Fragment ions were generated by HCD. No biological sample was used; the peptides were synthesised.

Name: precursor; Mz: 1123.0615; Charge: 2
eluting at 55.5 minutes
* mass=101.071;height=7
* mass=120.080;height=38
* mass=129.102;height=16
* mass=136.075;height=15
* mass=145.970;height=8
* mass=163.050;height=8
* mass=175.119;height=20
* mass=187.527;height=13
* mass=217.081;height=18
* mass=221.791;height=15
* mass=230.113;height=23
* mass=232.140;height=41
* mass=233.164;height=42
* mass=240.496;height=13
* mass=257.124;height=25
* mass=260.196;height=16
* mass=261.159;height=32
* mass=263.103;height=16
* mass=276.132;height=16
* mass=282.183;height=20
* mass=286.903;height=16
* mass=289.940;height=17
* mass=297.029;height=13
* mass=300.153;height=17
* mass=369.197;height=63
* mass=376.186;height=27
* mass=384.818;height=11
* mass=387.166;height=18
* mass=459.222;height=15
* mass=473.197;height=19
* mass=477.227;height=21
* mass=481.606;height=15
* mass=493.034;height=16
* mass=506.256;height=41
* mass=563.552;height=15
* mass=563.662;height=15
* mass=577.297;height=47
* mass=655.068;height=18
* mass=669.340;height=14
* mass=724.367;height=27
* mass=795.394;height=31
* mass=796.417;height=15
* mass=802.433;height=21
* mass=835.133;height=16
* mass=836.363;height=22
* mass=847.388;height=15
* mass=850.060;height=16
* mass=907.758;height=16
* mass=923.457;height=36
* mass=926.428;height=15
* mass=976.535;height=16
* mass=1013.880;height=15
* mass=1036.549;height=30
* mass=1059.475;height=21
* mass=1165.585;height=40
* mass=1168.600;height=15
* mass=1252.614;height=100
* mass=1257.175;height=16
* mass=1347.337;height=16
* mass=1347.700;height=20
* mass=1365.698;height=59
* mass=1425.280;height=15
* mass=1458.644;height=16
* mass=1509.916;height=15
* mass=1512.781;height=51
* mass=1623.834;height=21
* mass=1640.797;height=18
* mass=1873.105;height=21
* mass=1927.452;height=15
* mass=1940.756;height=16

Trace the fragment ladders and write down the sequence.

From precursor m/z 1123.0615 and charge 2+, the neutral mass comes to 2244.108 Da.

y ions in order from the C-terminus, measured from water plus a proton (19.018):
y1 175.119: +156.101 = R
y2 232.140: +57.021 = G
y3 369.197: +137.057 = H
y4 506.256: +137.059 = H
y5 577.297: +71.041 = A
y6 724.367: +147.070 = F
y7 795.394: +71.027 = A
y8 923.457: +128.063 = Q
y9 1036.549: +113.092 = L/I
y10 1165.585: +129.036 = E
y11 1252.614: +87.029 = S
y12 1365.698: +113.084 = L/I
y13 1512.781: +147.083 = F
What is left from the last y ion to MH+: 732.33 = an open gap

For the b series, read from the N-terminus and start from a proton (1.007):
b2 261.159: +260.152 = perhaps F + L/I (order unknown)
b3 376.186: +115.027 = D
b4 477.227: +101.041 = T

The complement of y 1512.781 lies 256.12 from b 477.227: a mass that would fit Q + Q

Result: [gap 260.152]DT[gap 256.12]FLSELQAFAHHGR, incomplete where a mass is shown. L is written for L/I.

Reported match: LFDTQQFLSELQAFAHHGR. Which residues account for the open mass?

The gap of 260.152 is LF, calculated 260.152.
The gap of 256.12 is QQ, calculated 256.117.
Calculated mass 2244.108 Da; observed 2244.108 Da.

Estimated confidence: confident
Labelled peaks: 1252.614 y(11), 369.197 y(3), 1365.698 y(12), 1512.781 y(13), 577.297 y(5), 233.164 a(2), 232.140 y(2), 506.256 y(4), 1165.585 y(10), 120.080 immonium F, 923.457 y(8), 261.159 b(2), 795.394 y(7), 1036.549 y(9), 724.367 y(6), 376.186 b(3), 257.124 internal QQ, 230.113 internal TQ, 477.227 b(4), 1347.700 y(12)-H2O, 175.119 y(1), 473.197 internal DTQQ, 217.081 internal DT, 276.132 internal QF, 263.103 internal FD, 459.222 b(4)-H2O, 101.071 immonium Q